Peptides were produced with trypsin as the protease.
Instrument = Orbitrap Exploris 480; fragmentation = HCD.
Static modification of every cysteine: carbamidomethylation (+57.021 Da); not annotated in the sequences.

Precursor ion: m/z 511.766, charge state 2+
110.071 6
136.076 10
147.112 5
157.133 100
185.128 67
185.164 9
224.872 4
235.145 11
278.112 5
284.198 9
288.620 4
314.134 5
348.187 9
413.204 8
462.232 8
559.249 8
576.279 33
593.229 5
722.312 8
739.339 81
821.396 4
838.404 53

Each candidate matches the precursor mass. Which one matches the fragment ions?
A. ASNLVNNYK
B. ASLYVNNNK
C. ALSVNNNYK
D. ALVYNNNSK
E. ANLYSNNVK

Option D. Count of matched b and y ions: 1 for A, 1 for B, 3 for C, 8 for D and 2 for E.

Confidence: almost certain
Peaks accounted for: y1 (147.112); y3 (348.187); y4 (462.232); y5 (576.279); y6 (739.339); y7 (838.404); b2 (185.128); b3 (284.198); y5-NH3 (559.249); y6-NH3 (722.312); a2 (157.133); internal-YN (278.112); immonium Y (136.076)